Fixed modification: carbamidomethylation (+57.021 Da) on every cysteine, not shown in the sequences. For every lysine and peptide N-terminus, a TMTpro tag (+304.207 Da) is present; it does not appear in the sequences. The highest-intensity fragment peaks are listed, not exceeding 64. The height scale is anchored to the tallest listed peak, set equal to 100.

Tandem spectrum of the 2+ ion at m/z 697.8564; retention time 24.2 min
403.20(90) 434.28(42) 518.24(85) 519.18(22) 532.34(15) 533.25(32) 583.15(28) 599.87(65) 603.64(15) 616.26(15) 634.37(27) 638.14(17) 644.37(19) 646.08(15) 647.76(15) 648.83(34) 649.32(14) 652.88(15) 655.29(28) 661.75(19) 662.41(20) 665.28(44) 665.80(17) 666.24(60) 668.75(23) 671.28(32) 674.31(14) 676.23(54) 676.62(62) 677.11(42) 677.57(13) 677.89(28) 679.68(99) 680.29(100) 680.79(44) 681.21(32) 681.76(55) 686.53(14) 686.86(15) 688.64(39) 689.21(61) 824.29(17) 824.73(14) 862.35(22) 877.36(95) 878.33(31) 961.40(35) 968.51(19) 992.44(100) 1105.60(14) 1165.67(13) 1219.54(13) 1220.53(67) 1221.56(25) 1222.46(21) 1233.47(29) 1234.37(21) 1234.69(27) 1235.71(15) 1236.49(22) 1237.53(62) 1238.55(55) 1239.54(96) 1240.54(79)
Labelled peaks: b6 (992.44), b5 (877.36), y3 (403.20), y4 (518.24), b8 (1220.53), b1 (434.28), parent-H2O²⁺ (688.64), y8 (961.40), b2 (533.25), b5 13C (878.33), b3 (634.37), b8 13C (1221.56), y7 (862.35), y4 13C (519.18), y5-NH3 or b3-H2O (616.26), b7 (1105.60)
Match: EVTQDDLDR
ID confidence: 99%
PTMs: only the fixed ones | Monoisotopic mass: 1393.7010 Da | Cleavages seen: 7 of 8 | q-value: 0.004 | From protein: Mediator of RNA polymerase II transcription subunit 26 (MED26, O95402) | Location: 546-554

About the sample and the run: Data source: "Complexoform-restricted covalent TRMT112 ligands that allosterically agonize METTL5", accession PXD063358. Sample: Homo sapiens. Experimental condition: strain: Ramos; material: cells; extract: streptavidin enrichment of probe-labelled proteins (protein-directed ABPP); method: TMT multiplex, MS3, Orbitrap; multiplexed conditions: DMSO or competitors FWG-1A, FWG-1B, FWG-2A, FWG-2B (50 µM, 3 h) followed by alkyne probes FWG-3A, FWG-3B, FWG-4A, FWG-4B (10 µM, 1 h); fraction: 01. Enzymatic digestion was performed using trypsin. The technique used to fragment the peptides was CID. Fragment masses are of low resolution, good to about 0.5 m/z.